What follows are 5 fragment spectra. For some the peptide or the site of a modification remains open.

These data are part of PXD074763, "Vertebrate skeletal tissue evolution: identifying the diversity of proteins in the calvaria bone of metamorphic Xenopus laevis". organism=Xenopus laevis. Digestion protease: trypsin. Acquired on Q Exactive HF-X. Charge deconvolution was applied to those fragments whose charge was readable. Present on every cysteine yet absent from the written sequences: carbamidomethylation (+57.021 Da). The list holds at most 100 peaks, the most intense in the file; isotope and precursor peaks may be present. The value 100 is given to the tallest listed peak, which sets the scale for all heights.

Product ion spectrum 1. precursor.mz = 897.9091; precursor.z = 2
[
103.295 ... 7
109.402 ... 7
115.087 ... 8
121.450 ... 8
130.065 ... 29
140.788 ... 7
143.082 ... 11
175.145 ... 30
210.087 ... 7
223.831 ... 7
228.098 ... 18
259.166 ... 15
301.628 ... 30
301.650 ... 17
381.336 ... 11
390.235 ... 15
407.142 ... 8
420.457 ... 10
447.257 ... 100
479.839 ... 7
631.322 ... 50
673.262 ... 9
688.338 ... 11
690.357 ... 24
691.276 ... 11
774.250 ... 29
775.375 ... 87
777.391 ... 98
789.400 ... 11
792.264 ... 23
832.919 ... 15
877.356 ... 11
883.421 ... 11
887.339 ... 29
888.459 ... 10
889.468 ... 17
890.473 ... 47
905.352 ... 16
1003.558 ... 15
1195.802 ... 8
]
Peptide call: not identified

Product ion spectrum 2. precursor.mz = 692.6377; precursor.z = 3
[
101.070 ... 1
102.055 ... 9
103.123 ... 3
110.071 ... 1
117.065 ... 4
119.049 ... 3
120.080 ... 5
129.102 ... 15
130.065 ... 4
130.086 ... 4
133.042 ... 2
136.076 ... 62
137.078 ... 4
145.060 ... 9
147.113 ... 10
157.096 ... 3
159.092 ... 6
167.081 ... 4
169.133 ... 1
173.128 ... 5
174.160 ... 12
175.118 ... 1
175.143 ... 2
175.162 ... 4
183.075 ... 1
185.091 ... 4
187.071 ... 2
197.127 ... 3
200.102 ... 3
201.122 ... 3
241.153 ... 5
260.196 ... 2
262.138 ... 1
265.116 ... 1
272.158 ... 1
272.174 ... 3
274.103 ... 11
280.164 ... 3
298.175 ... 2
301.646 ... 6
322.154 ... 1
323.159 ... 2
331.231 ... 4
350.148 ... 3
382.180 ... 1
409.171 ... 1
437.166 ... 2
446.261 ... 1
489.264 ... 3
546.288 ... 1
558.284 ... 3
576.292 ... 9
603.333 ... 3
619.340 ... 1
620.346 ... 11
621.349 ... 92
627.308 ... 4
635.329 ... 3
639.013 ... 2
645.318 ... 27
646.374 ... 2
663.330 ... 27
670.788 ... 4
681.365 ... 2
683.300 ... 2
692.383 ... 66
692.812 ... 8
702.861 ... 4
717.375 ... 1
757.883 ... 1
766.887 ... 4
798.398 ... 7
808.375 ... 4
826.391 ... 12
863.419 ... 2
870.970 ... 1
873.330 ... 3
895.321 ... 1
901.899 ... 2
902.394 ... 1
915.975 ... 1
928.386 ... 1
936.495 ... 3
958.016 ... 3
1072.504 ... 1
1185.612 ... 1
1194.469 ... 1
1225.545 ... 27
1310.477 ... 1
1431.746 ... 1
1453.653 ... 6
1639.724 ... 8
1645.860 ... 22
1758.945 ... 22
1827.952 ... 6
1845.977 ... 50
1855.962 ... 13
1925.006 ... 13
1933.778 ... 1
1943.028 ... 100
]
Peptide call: no confident match

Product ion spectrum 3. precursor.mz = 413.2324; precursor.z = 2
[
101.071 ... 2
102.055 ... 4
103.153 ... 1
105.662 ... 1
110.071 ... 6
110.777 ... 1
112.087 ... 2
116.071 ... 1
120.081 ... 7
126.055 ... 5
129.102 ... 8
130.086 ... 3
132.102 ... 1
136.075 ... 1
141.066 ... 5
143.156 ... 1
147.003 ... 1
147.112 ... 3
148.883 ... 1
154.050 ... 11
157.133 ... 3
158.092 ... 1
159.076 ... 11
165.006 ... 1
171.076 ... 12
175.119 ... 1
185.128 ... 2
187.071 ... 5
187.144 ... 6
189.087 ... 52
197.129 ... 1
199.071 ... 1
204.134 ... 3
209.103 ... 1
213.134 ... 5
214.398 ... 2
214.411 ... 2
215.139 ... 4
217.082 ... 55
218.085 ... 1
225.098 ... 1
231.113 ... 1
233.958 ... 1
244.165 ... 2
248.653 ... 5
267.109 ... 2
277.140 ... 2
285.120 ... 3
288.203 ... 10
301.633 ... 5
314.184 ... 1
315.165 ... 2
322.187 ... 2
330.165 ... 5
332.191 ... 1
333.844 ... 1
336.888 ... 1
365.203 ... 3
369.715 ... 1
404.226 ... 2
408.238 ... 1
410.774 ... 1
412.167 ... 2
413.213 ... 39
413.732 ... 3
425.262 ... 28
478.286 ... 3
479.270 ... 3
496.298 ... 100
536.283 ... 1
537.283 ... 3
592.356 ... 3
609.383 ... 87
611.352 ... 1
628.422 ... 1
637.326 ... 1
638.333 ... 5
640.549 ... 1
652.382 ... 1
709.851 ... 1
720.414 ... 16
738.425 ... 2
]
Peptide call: SELAIHR (70%)
Annotation: 496.298 y4, 609.383 y5, 217.082 b2, 189.087 a2, 425.262 y3, 720.414 y6-18, 110.071 Imm-H, 248.653 y4(2+), 330.165 b3, 102.055 Imm-E, 479.270 y4-17, 157.133 internal LA-28, 478.286 y4-18, 592.356 y5-17, 185.128 internal LA, 112.087 Imm-R-17, 738.425 y6, 404.226 p-18(2+), 322.187 internal AIH, 218.085 b2 iso1, 158.092 y1-17, 369.715 y6(2+), 408.238 y3-17, 175.119 y1, 199.071 b2-18

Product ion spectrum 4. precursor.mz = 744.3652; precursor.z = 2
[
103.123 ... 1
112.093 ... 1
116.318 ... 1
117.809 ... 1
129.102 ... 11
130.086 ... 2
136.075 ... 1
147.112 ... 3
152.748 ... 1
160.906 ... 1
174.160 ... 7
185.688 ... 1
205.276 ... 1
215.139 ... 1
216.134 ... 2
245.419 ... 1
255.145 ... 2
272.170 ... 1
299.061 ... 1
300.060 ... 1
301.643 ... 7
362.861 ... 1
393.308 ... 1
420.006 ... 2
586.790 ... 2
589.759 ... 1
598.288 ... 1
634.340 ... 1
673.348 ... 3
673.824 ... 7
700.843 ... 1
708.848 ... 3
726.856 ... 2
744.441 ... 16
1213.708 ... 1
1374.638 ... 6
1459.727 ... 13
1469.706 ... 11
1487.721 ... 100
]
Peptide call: no confident match

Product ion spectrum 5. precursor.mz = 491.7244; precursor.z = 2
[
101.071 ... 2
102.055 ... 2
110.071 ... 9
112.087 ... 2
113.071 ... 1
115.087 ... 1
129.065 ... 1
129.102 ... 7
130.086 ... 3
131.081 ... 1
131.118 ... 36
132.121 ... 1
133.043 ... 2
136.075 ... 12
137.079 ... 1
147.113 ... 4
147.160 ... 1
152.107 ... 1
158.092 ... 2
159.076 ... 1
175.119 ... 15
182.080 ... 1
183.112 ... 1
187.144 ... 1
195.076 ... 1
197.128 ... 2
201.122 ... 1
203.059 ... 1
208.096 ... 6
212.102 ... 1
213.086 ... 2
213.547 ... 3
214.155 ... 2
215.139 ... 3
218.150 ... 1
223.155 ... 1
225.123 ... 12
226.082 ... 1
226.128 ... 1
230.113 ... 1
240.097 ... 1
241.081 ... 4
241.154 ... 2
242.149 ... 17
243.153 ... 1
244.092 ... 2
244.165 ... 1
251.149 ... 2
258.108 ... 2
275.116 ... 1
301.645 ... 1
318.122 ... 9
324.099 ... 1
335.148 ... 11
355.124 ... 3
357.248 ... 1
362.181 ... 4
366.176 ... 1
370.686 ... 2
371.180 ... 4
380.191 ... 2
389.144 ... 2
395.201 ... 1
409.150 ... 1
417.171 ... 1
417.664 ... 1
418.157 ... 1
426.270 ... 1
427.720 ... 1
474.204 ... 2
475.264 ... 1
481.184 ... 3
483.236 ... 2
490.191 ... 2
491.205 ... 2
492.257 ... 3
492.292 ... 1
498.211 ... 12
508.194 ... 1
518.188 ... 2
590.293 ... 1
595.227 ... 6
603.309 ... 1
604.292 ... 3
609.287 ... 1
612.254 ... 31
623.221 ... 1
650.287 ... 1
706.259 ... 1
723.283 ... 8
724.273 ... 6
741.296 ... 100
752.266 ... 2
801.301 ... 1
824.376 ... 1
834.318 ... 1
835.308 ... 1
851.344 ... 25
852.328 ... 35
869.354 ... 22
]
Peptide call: LQENYCR (95%)
Mods: only the fixed ones; Theoretical neutral mass: 981.4338 Da; Error: +0.4 ppm; Bond coverage: 6 of 6; Residues the ladder does not order: none
Annotation: 741.296 y5, 852.328 y6-17, 612.254 y4, 851.344 y6-18, 869.354 y6, 242.149 b2, 175.119 y1, 225.123 b2-17, 498.211 y3, 136.075 Imm-Y, 335.148 y2, 318.122 y2-17, 723.283 y5-18, 595.227 y4-17, 724.273 y5-17, 481.184 y3-17, 214.155 a2, 101.071 Imm-Q, 102.055 Imm-E, 133.043 Imm-C(cam), 244.092 internal EN, 112.087 Imm-R-17, 258.108 internal QE, 158.092 y1-17, 243.153 b2 iso1, 137.079 Imm-Y iso1, 230.113 internal QE-28, 226.082 internal EN-18, 324.099 internal YC, 240.097 internal QE-18, 226.128 b2-17 iso1